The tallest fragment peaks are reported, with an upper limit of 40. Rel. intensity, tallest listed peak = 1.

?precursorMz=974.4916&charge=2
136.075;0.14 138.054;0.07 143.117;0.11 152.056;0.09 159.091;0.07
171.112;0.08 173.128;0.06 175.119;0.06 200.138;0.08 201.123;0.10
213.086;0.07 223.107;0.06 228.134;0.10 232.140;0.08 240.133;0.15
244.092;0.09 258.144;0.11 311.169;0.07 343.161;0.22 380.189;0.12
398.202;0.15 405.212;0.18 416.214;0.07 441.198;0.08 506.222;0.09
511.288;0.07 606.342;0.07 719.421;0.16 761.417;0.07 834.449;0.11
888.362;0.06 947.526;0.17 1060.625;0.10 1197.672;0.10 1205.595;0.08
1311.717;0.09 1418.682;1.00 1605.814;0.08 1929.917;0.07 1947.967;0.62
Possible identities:
- (cam)-VADYMNHLIDIGVAGFR (prob. 0.70)
- other (prob. 0.30)
Fragment assignments: 1947.967 [prec], 343.161 [b3], 947.526 [y9], 719.421 [y7], 136.075 [imm(Y)], 834.449 [y8], 228.134 [b2], 1197.672 [y11], 1060.625 [y10], 1311.717 [y12], 506.222 [b4], 1605.814 [y14], 200.138 [a2], 606.342 [y6], 175.119 [y1], 888.362 [b7]

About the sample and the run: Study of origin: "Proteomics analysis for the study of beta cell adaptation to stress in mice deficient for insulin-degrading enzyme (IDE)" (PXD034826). The sample analysed here came from Mus musculus. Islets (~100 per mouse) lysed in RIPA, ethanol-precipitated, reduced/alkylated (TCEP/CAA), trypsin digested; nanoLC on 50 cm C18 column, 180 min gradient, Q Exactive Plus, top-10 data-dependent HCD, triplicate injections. Experimental condition: strain: NOD; material: pancreatic islets. Protein cleavage by trypsin. Multiply charged fragments may be listed at their singly charged m/z, since the data were charge-deconvoluted.